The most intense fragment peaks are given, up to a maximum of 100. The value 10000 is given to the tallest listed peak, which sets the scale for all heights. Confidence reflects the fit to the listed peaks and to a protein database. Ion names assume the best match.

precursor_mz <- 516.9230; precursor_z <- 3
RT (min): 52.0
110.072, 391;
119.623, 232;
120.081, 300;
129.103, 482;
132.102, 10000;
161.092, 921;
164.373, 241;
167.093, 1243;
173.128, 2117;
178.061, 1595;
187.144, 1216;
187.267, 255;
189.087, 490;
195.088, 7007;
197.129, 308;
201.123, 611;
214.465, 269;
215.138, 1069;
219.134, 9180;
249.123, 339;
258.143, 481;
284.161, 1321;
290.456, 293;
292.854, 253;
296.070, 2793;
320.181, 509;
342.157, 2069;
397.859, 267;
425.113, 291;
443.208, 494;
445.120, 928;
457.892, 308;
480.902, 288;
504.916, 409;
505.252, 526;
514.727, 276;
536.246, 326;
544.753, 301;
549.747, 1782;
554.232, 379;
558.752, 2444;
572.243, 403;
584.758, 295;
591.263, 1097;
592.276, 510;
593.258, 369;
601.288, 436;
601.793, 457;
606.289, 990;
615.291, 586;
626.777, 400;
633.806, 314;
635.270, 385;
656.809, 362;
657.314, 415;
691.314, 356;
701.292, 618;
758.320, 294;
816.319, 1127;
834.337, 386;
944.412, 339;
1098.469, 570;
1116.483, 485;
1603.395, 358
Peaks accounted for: 132.102 y1 +L, 219.134 y2 +S, 320.181 y3 +T, 195.088 b2 +GH, 342.157 b3 +F, 443.208 b4 +T, 572.243 b5 +E, 701.292 b6 +E, 816.319 b7 +D, 944.412 b8 +K, 1116.483 b10 +AT, 558.752 b10²⁺, 615.291 b11²⁺ +I, 201.123 y2-H2O, 554.232 b5-H2O, 1098.469 b10-H2O, 549.747 b10-H2O²⁺, 606.289 b11-H2O²⁺, 656.809 b12-H2O²⁺, 657.314 b12-NH3²⁺, 167.093 a2, 161.092 TS-CO internal, 187.144 TI-CO internal, 189.087 TS internal, 197.129 TI-H2O internal, 215.138 TI internal, 249.123 FT internal, 110.072 imm(H), 120.081 imm(F)
Peptide call: GHFTEEDKATITSL - 99%
Modifications: none | Elemental formula: C67H105N17O25 | Mass error: +0.3 ppm | Bonds covered: 11 of 13 | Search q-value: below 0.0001 | Measured neutral mass: 1547.747 Da | Termini: one end was not made by the enzyme

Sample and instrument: The biological source of the sample is Homo sapiens. Sample details: material: tracheal aspirate; clinical group: intubated premature infant with lung injury. Protease used: trypsin. For these measurements the instrument was Q Exactive and fragmentation was done by HCD.